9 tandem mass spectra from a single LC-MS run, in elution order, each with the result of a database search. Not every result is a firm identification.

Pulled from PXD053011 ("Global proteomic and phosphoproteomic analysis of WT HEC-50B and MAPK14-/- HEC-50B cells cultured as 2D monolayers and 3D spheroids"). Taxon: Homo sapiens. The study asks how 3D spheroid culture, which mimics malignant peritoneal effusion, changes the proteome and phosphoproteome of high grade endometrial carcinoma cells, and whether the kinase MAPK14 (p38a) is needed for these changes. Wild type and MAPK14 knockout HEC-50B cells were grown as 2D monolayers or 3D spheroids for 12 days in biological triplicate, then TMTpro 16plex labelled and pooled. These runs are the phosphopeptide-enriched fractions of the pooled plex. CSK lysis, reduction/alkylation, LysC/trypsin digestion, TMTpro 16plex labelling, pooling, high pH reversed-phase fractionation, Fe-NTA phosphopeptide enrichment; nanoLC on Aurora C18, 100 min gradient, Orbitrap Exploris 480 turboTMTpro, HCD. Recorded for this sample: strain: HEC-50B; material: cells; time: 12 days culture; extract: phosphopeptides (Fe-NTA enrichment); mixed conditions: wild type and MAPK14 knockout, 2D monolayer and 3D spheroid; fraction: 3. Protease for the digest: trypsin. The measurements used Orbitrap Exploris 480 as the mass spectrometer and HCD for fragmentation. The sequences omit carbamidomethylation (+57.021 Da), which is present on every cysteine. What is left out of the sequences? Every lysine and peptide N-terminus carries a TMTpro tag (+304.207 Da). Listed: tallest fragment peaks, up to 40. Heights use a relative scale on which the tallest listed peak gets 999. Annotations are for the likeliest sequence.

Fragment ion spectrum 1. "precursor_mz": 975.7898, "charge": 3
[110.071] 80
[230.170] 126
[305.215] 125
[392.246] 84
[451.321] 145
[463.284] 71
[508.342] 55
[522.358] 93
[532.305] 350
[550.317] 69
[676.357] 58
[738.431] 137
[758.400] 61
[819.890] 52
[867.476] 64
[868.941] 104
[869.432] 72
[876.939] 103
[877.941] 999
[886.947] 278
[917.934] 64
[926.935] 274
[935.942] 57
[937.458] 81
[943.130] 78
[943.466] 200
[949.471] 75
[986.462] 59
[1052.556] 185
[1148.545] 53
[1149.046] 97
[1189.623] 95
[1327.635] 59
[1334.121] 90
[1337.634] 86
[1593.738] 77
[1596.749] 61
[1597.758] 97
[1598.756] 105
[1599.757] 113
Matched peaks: 451.321 -> y1, 522.358 -> y2, 738.431 -> y4, 867.476 -> y5, 1052.556 -> y7, 1189.623 -> y8, 1148.545 -> y18^2+, 392.246 -> b1, 463.284 -> b2, 532.305 -> b3-98, 758.400 -> b5-98, 819.890 -> b13-98^2+, 943.130 -> precursor-98^3+, 110.071 -> imm(H), 305.215 -> tag ion, 943.466 -> precursor-98^3+ M+1, 1149.046 -> y18^2+ M+1
Leading candidate: SAS[Phospho]PEVSEGHENQHGQESEAK
Probability: 0.98
Formula: C105[13C]14H188N31[15N]4O48P
Monoisotopic mass: 2924.3435 Da
Precursor error: +1.4 ppm
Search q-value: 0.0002
Neutral mass: 2924.348 Da

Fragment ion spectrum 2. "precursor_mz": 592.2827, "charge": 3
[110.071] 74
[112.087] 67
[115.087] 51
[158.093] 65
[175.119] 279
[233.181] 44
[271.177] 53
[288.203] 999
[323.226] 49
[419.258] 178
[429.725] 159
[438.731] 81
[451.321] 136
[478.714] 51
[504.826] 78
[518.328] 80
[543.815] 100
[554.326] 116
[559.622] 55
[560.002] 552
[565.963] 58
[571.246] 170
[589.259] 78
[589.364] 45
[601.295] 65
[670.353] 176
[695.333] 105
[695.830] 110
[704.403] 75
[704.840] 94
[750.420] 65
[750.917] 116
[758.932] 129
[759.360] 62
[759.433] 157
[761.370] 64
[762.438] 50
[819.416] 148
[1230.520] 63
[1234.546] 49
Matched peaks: 175.119 -> y1, 288.203 -> y2, 478.714 -> y7^2+, 419.258 -> b1, 518.328 -> b2, 589.364 -> b3, 819.416 -> b5, 158.093 -> y1-17, 271.177 -> y2-17, 601.295 -> y5-98, 429.725 -> y7-98^2+, 695.333 -> b10-98^2+, 559.622 -> precursor-98^3+, 112.087 -> imm(R-17), 695.830 -> b10-98^2+ M+1
Leading candidate: NVADDTRS[Phospho]EDLR
Probability: 0.90
Next best: NVADDT[Phospho]RSEDLR (0.10)
The site of the modification is ambiguous.
Formula: C62[13C]7H117N20[15N]2O30P
Monoisotopic mass: 1773.8219 Da
Precursor error: +2.5 ppm
Neutral mass: 1773.826 Da

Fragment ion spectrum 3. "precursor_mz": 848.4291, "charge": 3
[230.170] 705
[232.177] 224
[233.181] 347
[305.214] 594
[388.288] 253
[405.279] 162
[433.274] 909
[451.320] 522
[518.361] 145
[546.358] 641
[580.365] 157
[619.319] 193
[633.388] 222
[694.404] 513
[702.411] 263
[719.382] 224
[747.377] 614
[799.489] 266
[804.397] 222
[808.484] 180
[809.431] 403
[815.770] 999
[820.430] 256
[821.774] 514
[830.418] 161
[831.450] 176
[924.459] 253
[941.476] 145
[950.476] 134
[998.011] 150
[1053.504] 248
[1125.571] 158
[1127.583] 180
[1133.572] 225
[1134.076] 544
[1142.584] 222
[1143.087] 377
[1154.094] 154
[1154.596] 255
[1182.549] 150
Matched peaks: 451.320 -> y1, 580.365 -> y2, 694.404 -> y3, 809.431 -> y4, 924.459 -> y5, 1053.504 -> y6, 1182.549 -> y7, 433.274 -> b1, 546.358 -> b2, 633.388 -> b3, 950.476 -> y11-98^2+, 702.411 -> b4-98, 831.450 -> b5-98, 405.279 -> a1, 518.361 -> a2, 815.770 -> precursor-98^3+, 305.214 -> tag ion
Leading candidate: QISS[Phospho]EKEEDDNEK
Probability: 0.95
Formula: C85[13C]21H175N20[15N]6O42P
Monoisotopic mass: 2542.2621 Da
Precursor error: +1.3 ppm
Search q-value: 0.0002
Neutral mass: 2542.265 Da

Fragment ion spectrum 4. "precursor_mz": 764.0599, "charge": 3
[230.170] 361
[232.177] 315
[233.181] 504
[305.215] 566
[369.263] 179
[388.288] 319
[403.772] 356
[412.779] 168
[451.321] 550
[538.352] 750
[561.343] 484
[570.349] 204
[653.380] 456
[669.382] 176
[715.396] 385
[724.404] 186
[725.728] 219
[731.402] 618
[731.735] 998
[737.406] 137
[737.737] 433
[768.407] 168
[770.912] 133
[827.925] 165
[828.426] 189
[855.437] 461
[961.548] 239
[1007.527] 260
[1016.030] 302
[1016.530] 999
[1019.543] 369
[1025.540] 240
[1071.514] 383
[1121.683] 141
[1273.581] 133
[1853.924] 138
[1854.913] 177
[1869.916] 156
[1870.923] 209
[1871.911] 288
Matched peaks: 451.321 -> y1, 538.352 -> y2, 653.380 -> y3, 768.407 -> y4, 855.437 -> y5, 1071.514 -> y7, 1273.581 -> y9, 369.263 -> b1^2+, 403.772 -> b2-98^2+, 1121.683 -> b5-98, 561.343 -> b5-98^2+, 669.382 -> b7-98^2+, 827.925 -> b10-98^2+, 731.402 -> precursor-98^3+, 305.215 -> tag ion, 731.735 -> precursor-98^3+ M+1, 828.426 -> b10-98^2+ M+1
Leading candidate: KS[Phospho]LSDSESDDSK
Probability: 0.75
Next best: KSLS[Phospho]DSESDDSK (0.20)
The site of the modification is ambiguous.
Neutral mass: 2289.158 Da

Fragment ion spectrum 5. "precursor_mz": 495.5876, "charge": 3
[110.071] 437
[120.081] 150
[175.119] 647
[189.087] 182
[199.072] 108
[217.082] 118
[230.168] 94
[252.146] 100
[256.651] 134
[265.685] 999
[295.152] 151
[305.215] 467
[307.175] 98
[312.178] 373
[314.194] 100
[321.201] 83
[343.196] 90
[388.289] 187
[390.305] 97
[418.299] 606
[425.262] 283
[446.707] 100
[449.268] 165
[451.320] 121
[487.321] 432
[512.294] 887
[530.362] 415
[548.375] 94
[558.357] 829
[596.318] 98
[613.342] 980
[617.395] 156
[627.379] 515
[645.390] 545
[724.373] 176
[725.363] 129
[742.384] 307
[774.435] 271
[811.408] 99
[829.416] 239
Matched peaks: 175.119 -> y1, 312.178 -> y2, 425.262 -> y3, 512.294 -> y4, 256.651 -> y4^2+, 613.342 -> y5, 307.175 -> y5^2+, 742.384 -> y6, 829.416 -> y7, 418.299 -> b1, 295.152 -> y2-17, 596.318 -> y5-17, 724.373 -> y6-18, 811.408 -> y7-18, 487.321 -> b2-98, 558.357 -> b3-98, 645.390 -> b4-98, 725.363 -> b4-18, 774.435 -> b5-98, 390.305 -> a1, 189.087 -> TS internal, 199.072 -> SE-18 internal, 217.082 -> SE internal, 110.071 -> imm(H), 305.215 -> tag ion
Leading candidate: LS[Phospho]ASETSLHR
Probability: 0.99
Formula: C53[13C]7H103N16[15N]2O23P
Monoisotopic mass: 1483.7357 Da
Precursor error: +3.6 ppm
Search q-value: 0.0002
Neutral mass: 1483.741 Da

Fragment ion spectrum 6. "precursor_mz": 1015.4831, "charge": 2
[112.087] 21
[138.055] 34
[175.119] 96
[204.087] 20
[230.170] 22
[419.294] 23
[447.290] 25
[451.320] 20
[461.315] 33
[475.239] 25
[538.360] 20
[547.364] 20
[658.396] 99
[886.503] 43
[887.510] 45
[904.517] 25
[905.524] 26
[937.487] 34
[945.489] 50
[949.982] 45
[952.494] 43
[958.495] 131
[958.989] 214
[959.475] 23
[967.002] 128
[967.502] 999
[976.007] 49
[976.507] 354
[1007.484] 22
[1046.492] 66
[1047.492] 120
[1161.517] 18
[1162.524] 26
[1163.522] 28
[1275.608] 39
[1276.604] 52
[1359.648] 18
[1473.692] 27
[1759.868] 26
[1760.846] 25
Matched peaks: 175.119 -> y1, 1046.492 -> y9, 1161.517 -> y10, 461.315 -> b1, 658.396 -> b3-98, 886.503 -> b5-98, 547.364 -> a2, 112.087 -> imm(R-17), 887.510 -> b5-98 M+1, 1162.524 -> y10 M+1, 1163.522 -> y10 M+2
Leading candidate: RNT[Phospho]IDSTSSFSQFR
Probability: 0.90
Formula: C77[13C]7H134N23[15N]2O31P
Monoisotopic mass: 2028.9591 Da
Precursor error: -3.7 ppm
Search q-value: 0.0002
Neutral mass: 2028.952 Da

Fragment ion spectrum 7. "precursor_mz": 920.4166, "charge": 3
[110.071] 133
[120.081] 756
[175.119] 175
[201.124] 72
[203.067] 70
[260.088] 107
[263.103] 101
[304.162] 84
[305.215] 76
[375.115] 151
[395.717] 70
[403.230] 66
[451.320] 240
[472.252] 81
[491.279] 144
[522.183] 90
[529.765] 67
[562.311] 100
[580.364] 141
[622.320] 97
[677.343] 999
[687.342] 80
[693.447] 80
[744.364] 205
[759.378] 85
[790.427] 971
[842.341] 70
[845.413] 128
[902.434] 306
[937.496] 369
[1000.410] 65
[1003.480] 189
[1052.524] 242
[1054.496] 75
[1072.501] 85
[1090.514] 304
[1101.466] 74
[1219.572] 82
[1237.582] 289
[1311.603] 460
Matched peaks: 175.119 -> y1, 304.162 -> y2, 403.230 -> y3, 842.341 -> y7, 1000.410 -> y9, 1101.466 -> y10, 491.279 -> b2, 562.311 -> b3, 677.343 -> b4, 790.427 -> b5, 937.496 -> b6, 1052.524 -> b7, 1311.603 -> b10, 472.252 -> y4-98, 687.342 -> y6-98, 744.364 -> y7-98, 845.413 -> y8-98, 902.434 -> y9-98, 1003.480 -> y10-98, 1090.514 -> y11-98, 1237.582 -> y12-98, 203.067 -> DS internal, 260.088 -> DSG internal, 263.103 -> FD internal, 375.115 -> DSGD internal, 120.081 -> imm(F), 305.215 -> tag ion
Leading candidate: GEADLFDSGDIFSTGTGSQS[Phospho]VER
Probability: 0.95
Next best: GEADLFDSGDIFSTGTGS[Phospho]QSVER (0.05)
The site of the modification is ambiguous.
Formula: C107[13C]7H177N28[15N]2O47P
Monoisotopic mass: 2758.2296 Da
Precursor error: -0.6 ppm
Neutral mass: 2758.228 Da

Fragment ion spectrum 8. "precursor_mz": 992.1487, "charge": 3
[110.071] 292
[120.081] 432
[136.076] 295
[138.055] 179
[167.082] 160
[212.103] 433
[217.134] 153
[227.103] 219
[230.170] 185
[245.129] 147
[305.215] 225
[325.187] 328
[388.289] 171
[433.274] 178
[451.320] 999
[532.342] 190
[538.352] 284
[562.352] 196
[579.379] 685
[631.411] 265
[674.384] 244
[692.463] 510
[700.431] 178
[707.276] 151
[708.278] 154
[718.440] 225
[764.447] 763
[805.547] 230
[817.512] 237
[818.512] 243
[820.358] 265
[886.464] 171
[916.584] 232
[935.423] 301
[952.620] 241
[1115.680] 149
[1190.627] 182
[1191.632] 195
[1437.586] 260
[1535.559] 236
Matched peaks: 451.320 -> y1, 579.379 -> y2, 692.463 -> y3, 805.547 -> y4, 952.620 -> y5, 1115.680 -> y6, 1535.559 -> b12, 562.352 -> y2-17, 935.423 -> b7-98, 1437.586 -> b12-98, 212.103 -> PN internal, 325.187 -> PNI internal, 120.081 -> imm(F), 136.076 -> imm(Y), 305.215 -> tag ion
Leading candidate: DCGS[Phospho]TGAGTDNDPNIYFLIQK
Probability: 0.60
Next best: DCGST[Phospho]GAGTDNDPNIYFLIQK (0.30)
The site of the modification is ambiguous.
Neutral mass: 2973.424 Da

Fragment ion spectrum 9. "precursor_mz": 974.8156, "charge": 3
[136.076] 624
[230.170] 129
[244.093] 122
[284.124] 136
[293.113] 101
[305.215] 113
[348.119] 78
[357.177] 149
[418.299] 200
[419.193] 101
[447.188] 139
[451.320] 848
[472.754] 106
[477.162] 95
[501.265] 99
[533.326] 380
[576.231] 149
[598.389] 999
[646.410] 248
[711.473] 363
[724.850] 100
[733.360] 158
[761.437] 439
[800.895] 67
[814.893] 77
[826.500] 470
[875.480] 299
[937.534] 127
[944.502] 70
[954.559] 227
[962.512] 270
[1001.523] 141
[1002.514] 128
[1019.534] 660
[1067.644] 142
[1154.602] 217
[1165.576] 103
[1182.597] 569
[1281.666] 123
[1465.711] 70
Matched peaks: 451.320 -> y1, 598.389 -> y2, 711.473 -> y3, 826.500 -> y4, 954.559 -> y5, 1067.644 -> y6, 418.299 -> b1, 533.326 -> b2, 646.410 -> b3, 761.437 -> b4, 875.480 -> b5, 962.512 -> b6, 1019.534 -> b7, 1182.597 -> b8, 1281.666 -> b9, 937.534 -> y5-17, 944.502 -> b6-18, 1001.523 -> b7-18, 1002.514 -> b7-17, 1165.576 -> b8-17, 1465.711 -> b11-98, 1154.602 -> a8, 244.093 -> QD internal, 293.113 -> YE internal, 357.177 -> LQD internal, 136.076 -> imm(Y), 305.215 -> tag ion
Leading candidate: IDIDNSGYVS[Phospho]DYELQDLFK
Probability: 0.99
Formula: C116[13C]14H199N24[15N]4O45P
Monoisotopic mass: 2921.4233 Da
Precursor error: +0.6 ppm
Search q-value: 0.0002
Neutral mass: 2921.425 Da